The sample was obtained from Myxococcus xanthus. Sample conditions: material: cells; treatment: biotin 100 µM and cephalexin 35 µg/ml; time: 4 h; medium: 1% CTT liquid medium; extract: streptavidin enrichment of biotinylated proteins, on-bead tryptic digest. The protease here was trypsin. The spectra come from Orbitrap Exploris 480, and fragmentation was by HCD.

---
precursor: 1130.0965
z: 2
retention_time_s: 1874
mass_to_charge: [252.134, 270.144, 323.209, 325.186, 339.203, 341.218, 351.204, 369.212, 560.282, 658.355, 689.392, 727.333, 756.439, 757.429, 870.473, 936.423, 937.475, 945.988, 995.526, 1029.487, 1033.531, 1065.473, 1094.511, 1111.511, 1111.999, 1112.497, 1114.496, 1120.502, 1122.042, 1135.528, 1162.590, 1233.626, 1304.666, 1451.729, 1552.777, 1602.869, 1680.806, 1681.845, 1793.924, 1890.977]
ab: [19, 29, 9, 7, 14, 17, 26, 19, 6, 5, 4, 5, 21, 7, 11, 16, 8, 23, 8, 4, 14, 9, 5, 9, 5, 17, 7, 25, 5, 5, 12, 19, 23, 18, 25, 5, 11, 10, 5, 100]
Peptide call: PATVPLQTFAAEYNPNTGVLR
Confidence: very strong, 99%
Other candidates: n/a
Modifications: none | Precursor mass error: +3.9 ppm | Explained intensity: 72% | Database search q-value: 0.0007 | From protein: Rieske (2Fe-2S) protein (HNV28_17595, A0A7Y4MRZ9) | Protein positions: 131-151 | Neutral mass: 2258.178 Da
Fragment ions: 252.134: b3-H2O, 270.144: b3, 339.203: PLQ internal, 341.218: a4, 351.204: b4-H2O, 369.212: b4, 658.355: PLQTFA internal, 689.392: b7-H2O, 756.439: y7, 870.473: y8, 937.475: y17-NH3(2+), 945.988: y17(2+), 995.526: y18(2+), 1033.531: y9, 1162.590: y10, 1233.626: y11, 1304.666: y12, 1451.729: y13, 1552.777: y14, 1793.924: y16, 1890.977: y17